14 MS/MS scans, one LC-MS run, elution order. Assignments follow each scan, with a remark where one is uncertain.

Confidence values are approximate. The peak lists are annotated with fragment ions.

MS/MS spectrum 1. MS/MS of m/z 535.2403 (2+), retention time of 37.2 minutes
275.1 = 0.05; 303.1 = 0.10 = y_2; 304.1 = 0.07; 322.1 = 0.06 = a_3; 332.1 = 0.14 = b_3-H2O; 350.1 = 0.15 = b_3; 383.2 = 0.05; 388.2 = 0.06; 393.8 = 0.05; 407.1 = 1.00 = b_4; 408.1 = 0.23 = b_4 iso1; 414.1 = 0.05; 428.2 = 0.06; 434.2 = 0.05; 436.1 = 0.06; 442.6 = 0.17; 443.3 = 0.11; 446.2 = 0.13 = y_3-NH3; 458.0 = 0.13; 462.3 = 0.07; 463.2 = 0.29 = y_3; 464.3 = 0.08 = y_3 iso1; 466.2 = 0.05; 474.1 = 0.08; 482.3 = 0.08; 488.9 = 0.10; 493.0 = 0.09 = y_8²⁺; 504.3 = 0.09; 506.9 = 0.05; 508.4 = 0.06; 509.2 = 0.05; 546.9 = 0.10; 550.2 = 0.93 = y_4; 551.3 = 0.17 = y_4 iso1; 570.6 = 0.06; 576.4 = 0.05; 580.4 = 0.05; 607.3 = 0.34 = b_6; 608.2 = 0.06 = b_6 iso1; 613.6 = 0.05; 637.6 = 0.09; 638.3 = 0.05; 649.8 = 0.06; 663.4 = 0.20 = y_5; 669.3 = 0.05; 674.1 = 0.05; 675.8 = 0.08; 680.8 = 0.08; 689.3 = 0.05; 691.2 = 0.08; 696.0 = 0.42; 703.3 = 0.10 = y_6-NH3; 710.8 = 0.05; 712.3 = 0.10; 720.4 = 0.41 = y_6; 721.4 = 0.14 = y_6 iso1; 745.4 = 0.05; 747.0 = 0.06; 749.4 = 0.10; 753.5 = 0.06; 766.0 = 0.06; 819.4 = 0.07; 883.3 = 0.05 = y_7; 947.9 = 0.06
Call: (fo)-GTYGLSC(cam)QR
Probability: 90%

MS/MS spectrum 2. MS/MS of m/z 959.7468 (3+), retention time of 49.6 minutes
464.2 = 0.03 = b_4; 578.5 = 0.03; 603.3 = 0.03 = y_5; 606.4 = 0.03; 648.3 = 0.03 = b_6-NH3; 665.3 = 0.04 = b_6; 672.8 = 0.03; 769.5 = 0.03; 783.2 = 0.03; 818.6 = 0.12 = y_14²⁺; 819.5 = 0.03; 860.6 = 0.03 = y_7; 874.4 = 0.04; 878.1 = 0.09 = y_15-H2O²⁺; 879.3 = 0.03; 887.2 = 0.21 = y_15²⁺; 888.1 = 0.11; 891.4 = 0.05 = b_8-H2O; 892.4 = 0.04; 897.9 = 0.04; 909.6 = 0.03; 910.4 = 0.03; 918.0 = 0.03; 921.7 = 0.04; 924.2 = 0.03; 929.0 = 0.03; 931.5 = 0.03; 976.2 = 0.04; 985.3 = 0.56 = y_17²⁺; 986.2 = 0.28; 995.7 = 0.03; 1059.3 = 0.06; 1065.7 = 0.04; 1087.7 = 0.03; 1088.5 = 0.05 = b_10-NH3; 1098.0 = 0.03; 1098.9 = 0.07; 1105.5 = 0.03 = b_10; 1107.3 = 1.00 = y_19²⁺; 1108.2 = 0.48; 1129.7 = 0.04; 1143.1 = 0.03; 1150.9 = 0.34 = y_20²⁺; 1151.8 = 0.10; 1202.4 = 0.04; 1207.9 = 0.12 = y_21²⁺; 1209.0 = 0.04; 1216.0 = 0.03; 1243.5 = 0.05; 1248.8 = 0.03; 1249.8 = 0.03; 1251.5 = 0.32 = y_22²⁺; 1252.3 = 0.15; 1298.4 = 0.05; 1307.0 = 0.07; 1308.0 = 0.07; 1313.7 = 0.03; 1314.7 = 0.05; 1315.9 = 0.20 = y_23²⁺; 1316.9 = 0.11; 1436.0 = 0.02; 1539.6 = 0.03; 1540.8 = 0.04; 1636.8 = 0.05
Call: SC(cam)ESNSPFPVHPGTAEC(cam)C(cam)T(fo)KEGLER
Probability: 70%
Alternative assignments: SC(cam)ESNSPFPVHPGT(fo)AEC(cam)C(cam)TKEGLER (prob. 10%); SC(cam)ESNSPFPVHPGTAEC(cam)C(cam)TK(fo)EGLER (prob. 5%)

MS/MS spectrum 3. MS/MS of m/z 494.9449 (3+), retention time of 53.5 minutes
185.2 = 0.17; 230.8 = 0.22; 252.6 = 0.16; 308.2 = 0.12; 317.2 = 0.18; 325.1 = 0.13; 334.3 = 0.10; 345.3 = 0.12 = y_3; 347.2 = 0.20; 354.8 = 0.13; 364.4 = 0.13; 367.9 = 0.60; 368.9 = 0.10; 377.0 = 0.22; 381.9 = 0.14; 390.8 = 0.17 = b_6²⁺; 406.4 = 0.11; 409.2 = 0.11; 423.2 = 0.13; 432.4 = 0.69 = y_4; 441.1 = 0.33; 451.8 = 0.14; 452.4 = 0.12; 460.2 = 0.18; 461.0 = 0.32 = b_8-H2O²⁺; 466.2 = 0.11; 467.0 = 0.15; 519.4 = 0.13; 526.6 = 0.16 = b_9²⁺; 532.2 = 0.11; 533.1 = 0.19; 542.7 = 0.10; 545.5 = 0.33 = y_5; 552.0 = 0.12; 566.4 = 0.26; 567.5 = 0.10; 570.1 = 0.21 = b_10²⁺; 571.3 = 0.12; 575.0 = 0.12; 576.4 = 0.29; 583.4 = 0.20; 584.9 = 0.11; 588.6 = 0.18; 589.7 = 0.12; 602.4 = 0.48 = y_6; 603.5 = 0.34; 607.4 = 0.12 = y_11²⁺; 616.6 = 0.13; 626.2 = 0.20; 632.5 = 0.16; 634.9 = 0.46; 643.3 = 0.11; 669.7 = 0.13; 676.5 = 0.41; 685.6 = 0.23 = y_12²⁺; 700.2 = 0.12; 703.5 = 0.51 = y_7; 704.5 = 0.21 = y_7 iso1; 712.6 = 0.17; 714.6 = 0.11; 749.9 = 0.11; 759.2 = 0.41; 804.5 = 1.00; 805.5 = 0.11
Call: IRPHT(fo)FTGLSGLR
Probability: 55%
Alternative assignments: (fo)-IRPHTFTGLSGLR (prob. 30%)

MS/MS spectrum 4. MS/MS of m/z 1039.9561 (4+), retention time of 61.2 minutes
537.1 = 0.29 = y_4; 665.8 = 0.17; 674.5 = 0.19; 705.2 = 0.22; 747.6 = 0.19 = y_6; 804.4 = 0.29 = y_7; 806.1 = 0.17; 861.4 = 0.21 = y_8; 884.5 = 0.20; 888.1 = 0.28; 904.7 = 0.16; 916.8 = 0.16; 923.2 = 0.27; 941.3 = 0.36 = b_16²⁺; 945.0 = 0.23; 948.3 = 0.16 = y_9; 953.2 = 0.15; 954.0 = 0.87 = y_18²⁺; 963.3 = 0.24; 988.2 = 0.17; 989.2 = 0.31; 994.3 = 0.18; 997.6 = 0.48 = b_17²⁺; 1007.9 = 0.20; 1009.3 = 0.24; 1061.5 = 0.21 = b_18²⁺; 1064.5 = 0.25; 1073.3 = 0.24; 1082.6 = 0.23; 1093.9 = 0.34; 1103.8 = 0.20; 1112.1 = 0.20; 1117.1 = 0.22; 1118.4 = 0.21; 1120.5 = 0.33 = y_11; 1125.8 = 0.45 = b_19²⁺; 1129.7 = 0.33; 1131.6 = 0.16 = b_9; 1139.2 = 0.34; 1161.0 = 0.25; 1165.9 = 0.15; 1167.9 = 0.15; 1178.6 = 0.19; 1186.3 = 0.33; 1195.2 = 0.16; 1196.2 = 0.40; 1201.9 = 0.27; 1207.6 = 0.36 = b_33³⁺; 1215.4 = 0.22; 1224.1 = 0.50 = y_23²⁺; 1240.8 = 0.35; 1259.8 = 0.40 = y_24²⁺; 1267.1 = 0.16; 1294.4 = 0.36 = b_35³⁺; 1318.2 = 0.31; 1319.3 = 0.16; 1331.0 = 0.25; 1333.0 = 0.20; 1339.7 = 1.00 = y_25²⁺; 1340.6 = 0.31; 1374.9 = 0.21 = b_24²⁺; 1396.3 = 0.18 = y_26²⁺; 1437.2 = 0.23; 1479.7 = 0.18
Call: QLYDHMIDDSM(ox)IC(cam)AGNLQKPGQDTC(cam)QGDSGGPLTC(cam)EK at M+1
Probability: 90%

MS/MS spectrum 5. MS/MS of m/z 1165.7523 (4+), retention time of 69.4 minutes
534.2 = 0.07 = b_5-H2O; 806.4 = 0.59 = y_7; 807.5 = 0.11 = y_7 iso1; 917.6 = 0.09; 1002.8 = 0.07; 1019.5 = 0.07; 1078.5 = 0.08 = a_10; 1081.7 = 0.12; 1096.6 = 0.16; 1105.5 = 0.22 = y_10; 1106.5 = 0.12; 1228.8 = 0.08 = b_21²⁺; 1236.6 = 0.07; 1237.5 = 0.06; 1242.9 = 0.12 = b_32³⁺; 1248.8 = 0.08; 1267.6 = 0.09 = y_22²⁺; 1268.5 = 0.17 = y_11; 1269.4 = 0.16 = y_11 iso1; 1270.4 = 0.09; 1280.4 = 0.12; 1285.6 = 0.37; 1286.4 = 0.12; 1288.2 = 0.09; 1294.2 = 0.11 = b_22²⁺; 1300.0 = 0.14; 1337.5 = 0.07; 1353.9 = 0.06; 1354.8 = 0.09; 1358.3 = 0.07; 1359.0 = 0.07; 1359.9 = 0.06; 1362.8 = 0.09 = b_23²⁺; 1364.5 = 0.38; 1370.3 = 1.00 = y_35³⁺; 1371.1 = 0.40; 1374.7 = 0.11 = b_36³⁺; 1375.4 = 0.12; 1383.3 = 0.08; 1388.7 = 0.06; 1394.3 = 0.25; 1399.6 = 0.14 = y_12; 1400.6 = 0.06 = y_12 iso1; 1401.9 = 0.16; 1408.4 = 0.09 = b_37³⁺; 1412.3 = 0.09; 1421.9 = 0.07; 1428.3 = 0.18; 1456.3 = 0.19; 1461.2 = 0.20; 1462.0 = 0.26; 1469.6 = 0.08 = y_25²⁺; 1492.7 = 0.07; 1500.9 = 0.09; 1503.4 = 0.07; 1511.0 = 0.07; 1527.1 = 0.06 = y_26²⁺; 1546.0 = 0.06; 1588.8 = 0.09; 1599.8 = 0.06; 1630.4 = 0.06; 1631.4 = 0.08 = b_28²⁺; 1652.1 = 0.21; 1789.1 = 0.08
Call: MFTTAPDQVDKEDEDFQESNKMHSMN(deam)GFMYGNQPGLTMC(cam)K
Probability: 40%
Alternative assignments: MFTTAPDQVDKEDEDFQESNKMHSMNGFMYGNQPGLTMC(cam)K at M+1 (prob. 35%); MFTTAPDQVDKEDEDFQESN(deam)KMHSMNGFMYGNQPGLTMC(cam)K (prob. 5%)

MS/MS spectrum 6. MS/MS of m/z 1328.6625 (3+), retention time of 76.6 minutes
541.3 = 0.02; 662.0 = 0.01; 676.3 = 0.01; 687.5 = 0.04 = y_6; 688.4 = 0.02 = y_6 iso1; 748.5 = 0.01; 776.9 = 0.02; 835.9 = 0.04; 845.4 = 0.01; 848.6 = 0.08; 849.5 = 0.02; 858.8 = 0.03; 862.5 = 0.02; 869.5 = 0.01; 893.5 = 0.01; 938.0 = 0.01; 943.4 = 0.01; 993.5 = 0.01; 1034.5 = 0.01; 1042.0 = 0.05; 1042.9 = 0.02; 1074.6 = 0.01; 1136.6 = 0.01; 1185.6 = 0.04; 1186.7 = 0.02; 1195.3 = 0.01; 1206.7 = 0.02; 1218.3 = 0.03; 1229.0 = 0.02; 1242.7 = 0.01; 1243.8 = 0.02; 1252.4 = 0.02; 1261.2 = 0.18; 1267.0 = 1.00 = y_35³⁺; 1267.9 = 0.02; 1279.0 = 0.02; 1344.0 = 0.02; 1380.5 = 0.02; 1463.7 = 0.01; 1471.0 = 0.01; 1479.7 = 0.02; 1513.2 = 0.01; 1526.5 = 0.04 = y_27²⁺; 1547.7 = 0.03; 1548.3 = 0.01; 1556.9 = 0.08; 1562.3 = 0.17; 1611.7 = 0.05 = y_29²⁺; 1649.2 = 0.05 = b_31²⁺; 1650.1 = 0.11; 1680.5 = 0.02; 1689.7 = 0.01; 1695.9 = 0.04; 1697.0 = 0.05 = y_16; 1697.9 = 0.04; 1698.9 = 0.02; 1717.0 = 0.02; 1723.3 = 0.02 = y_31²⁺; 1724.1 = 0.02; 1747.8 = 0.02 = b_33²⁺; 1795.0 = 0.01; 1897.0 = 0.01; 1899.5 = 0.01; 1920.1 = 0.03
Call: SVPPSASHVAPTETFTYEWTVPKEVGPTN(deam)ADPVC(cam)LAK
Probability: 25%
Alternative assignments: SVPPSASHVAPTETFTYEWTVPKEVGPTNADPVC(cam)LAK at M+1 (prob. 20%)

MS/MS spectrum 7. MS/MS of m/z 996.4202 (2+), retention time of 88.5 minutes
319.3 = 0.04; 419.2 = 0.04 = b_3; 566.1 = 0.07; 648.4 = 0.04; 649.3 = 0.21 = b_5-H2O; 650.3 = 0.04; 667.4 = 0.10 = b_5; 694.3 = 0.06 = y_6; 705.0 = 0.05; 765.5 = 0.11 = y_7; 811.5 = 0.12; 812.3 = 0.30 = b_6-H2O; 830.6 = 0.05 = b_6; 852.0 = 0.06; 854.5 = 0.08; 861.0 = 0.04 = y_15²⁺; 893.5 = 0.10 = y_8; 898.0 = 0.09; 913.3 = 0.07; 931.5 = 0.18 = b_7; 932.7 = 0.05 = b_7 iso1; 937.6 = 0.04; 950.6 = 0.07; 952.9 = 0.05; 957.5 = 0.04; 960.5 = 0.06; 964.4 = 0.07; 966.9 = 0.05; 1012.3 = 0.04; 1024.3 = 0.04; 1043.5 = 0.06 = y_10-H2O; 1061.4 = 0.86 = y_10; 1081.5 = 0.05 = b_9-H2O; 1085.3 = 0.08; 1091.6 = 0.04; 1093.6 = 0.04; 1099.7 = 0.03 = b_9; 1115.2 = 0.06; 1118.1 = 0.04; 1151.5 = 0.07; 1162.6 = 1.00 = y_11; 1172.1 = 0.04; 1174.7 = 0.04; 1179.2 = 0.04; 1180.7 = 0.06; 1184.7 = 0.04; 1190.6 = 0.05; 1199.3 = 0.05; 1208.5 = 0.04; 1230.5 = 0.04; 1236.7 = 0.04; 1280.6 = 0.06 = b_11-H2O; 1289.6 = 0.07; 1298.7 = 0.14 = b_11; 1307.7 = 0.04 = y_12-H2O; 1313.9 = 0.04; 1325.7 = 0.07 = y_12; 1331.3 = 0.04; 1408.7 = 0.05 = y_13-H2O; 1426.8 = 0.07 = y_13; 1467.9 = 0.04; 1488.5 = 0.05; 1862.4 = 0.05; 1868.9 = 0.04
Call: C(cam)Q(-nh3)FFTYTPAQASC(cam)NEGK
Probability: 90%

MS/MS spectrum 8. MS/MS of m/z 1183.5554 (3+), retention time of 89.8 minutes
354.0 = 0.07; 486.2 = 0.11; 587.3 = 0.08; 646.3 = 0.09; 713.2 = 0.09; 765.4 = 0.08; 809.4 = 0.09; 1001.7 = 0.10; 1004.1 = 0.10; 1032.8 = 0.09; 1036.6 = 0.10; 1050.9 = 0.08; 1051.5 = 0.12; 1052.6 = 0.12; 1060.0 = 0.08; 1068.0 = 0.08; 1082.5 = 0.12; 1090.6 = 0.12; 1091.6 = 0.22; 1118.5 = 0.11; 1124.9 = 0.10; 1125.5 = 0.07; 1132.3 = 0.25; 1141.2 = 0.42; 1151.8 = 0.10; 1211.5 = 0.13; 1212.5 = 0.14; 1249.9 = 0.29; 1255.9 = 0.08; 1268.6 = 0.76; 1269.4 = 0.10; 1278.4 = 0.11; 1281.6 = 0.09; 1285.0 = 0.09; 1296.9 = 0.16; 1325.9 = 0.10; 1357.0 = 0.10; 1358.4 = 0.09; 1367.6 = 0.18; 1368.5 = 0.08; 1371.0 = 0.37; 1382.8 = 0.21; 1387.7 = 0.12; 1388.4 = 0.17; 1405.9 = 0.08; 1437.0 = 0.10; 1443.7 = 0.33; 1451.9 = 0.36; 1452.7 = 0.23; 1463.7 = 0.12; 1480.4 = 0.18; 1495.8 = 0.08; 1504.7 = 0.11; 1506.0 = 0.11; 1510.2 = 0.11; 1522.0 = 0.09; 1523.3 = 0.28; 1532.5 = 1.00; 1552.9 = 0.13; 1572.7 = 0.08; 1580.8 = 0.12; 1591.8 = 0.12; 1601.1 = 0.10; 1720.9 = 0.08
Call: no reliable match

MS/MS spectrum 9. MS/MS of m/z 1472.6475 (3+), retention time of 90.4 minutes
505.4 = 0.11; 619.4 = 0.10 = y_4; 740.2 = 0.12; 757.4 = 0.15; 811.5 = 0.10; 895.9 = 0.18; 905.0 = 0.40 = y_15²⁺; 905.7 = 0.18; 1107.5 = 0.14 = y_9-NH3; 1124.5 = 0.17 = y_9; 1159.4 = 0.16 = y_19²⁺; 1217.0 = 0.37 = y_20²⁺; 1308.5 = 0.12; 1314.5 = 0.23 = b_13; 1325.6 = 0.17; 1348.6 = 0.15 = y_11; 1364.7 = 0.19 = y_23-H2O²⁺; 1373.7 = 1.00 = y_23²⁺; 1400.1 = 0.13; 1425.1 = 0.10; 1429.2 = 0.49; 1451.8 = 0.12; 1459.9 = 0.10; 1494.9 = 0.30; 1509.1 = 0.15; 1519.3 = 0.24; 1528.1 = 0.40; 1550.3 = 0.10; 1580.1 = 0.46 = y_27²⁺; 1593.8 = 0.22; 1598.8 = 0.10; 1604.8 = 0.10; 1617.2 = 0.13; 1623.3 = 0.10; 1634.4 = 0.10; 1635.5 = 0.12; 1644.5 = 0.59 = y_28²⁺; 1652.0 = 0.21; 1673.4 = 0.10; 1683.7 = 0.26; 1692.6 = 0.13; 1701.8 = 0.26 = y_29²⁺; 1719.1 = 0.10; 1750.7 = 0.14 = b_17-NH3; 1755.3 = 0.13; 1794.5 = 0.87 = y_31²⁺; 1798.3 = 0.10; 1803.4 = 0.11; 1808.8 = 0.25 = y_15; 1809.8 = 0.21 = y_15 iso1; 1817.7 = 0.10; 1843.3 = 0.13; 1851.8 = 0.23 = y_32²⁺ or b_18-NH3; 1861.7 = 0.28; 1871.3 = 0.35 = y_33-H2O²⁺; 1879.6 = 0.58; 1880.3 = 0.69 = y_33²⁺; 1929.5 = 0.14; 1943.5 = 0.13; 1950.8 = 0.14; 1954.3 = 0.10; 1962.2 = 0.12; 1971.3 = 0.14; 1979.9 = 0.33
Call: EEVVTVGNSVNEGLN(deam)QPTDDSC(cam)FDPYTVSHYAVGDEWER
Probability: 45%
Alternative assignments: EEVVTVGNSVNEGLNQ(deam)PTDDSC(cam)FDPYTVSHYAVGDEWER (prob. 20%); EEVVTVGNSVN(deam)EGLNQPTDDSC(cam)FDPYTVSHYAVGDEWER (prob. 5%)

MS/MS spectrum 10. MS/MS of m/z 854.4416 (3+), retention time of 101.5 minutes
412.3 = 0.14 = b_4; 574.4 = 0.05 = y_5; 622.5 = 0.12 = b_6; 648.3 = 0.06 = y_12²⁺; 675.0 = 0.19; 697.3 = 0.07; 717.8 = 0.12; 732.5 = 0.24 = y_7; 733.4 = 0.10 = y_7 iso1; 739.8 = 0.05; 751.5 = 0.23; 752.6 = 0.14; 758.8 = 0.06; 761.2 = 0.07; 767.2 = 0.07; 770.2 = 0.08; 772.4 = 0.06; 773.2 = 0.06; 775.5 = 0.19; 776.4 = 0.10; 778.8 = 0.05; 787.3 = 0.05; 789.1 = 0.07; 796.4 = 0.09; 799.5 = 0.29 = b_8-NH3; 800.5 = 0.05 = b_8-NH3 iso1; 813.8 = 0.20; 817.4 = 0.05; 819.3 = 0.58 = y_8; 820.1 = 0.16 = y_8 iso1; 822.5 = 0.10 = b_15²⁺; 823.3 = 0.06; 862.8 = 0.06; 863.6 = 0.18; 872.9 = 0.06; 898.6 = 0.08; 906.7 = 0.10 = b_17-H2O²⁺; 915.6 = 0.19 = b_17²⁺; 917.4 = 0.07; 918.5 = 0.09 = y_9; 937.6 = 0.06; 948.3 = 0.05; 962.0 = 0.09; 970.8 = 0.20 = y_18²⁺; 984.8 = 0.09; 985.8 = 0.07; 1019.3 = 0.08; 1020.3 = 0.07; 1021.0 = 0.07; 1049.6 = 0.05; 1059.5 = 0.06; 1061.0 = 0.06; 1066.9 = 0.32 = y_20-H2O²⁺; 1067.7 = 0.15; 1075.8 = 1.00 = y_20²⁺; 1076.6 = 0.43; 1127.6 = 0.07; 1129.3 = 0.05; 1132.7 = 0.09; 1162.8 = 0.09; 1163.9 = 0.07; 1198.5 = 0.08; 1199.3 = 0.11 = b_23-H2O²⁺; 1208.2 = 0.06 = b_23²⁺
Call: AQLVPLPPSTYVEFTVSGTD(-h2o)C(cam)VAK
Probability: 30%
Alternative assignments: AQLVPLPPSTYVEFTVSGT(-h2o)DC(cam)VAK (prob. 10%)

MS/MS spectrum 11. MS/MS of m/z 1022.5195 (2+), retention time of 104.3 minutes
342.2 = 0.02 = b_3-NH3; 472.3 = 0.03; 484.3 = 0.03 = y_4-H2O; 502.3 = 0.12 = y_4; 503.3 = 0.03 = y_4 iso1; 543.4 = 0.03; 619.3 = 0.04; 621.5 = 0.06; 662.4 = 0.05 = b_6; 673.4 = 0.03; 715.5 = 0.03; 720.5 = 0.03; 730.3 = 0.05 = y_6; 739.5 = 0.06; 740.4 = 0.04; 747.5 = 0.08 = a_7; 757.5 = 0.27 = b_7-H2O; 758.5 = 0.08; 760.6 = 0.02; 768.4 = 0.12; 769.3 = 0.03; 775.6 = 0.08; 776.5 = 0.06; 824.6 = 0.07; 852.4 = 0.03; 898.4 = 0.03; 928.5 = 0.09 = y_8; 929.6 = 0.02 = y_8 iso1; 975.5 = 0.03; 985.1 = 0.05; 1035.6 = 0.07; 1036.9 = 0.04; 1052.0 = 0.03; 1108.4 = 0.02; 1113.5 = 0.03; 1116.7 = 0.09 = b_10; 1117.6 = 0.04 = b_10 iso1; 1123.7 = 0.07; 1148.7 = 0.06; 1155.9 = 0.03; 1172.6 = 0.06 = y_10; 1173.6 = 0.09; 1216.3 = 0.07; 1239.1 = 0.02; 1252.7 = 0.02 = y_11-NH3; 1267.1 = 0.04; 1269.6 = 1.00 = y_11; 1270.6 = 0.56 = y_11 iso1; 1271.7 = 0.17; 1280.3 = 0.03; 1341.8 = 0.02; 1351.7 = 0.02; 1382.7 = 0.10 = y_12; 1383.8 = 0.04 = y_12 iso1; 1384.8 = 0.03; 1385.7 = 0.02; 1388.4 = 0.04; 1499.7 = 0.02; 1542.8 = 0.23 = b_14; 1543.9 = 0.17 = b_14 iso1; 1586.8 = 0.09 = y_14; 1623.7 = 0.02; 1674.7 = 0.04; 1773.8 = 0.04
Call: (fo)-KSDVGFLPPFPTLDPEEK
Probability: 30%

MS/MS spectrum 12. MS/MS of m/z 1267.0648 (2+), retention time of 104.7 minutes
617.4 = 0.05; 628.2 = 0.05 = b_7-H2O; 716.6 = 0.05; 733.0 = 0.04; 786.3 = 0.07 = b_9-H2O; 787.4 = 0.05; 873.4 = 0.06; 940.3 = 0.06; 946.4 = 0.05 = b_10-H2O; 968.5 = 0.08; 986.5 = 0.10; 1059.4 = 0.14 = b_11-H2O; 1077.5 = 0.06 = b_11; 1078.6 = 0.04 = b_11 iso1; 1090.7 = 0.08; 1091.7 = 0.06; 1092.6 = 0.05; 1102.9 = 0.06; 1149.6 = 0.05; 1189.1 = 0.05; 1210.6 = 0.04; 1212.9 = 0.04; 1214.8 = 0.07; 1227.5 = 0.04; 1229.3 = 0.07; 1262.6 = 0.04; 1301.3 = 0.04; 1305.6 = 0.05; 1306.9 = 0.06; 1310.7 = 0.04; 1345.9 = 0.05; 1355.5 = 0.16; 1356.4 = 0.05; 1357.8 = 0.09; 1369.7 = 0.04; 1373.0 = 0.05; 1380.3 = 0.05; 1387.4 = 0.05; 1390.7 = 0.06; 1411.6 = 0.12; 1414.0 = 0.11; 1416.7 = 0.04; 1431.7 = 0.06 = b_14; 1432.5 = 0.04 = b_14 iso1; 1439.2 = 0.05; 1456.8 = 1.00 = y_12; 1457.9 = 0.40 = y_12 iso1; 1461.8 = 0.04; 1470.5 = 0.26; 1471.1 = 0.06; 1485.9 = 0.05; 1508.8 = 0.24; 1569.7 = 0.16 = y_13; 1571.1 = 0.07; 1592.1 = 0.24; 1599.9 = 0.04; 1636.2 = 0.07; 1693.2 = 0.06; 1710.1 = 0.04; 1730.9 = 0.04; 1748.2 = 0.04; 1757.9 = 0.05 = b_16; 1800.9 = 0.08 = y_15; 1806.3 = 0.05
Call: (fo)-SGAGTEDSAC(cam)IPWAYYSTVDQVK
Probability: 30%
Alternative assignments: S(fo)GAGTEDSAC(cam)IPWAYYSTVDQVK (prob. 5%)

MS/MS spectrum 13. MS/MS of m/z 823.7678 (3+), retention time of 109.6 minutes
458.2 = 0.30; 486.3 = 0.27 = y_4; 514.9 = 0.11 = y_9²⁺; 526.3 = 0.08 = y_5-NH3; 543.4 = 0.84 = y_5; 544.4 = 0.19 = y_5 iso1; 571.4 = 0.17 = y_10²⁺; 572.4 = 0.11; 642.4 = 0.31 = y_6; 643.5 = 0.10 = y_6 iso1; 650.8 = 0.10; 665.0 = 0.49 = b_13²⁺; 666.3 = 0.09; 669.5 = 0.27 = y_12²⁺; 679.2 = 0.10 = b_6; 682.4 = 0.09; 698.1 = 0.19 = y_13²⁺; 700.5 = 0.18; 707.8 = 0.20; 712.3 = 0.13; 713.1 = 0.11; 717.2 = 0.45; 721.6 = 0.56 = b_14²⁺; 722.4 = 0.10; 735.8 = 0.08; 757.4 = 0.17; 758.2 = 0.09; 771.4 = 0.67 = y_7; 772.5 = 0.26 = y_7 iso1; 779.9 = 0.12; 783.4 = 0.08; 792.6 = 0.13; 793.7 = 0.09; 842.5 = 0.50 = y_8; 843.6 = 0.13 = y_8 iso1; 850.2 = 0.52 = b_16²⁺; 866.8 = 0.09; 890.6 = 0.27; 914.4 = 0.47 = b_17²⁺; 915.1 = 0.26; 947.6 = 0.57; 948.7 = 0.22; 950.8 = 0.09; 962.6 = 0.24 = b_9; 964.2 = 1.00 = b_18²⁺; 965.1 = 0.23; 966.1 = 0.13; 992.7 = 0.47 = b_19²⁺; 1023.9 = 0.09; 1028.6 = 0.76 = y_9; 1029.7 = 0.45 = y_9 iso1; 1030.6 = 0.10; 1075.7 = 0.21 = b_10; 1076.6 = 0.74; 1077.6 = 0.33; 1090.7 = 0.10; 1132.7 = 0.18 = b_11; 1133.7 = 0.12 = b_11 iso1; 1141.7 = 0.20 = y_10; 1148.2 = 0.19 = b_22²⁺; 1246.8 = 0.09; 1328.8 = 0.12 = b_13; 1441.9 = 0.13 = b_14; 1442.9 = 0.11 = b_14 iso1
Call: GPEEEHLGILGPVIWAEVGD(-h2o)TIR
Probability: 55%
Alternative assignments: GPEEEHLGILGPVIWAEVGDT(-h2o)IR (prob. 30%)

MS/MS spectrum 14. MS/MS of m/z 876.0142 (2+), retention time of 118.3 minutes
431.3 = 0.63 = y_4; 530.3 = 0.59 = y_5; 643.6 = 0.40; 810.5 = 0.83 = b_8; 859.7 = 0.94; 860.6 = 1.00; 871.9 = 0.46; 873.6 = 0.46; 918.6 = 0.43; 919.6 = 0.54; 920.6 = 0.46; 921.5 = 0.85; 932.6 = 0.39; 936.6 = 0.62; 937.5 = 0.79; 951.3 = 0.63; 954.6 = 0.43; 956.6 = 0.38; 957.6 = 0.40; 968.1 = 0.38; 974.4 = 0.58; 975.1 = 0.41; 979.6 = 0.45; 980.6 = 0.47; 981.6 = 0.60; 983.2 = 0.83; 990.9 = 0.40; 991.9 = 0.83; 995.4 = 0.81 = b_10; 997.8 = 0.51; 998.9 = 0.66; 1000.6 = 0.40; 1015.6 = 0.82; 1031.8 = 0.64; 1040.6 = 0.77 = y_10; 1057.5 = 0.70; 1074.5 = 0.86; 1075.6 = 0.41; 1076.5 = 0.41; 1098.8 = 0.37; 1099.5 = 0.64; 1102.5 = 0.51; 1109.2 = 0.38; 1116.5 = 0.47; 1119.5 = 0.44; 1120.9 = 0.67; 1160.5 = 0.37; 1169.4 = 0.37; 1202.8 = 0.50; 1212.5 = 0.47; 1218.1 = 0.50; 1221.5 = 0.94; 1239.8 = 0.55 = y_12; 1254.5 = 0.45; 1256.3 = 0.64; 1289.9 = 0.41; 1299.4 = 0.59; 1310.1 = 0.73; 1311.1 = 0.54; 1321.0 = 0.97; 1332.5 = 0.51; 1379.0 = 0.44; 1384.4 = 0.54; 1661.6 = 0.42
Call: (fo)-VLSALQAVQGLLVAQGR
Probability: 40%

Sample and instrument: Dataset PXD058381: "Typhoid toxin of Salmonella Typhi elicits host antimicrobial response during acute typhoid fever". Species sampled: Homo sapiens. Plasma immunodepleted of 14 abundant proteins (MARS-14), acetone precipitated, S-Trap trypsin digestion; nanoLC (125 min gradient, C18) on Orbitrap Elite, label-free quantification with MaxQuant. Sample conditions: material: blood plasma, immunodepleted of 14 abundant proteins. Digestion of the proteins employed trypsin. Spectra were acquired by CID fragmentation; the instrument was LTQ Orbitrap Elite. Expect fragment mass errors of up to 0.5 m/z.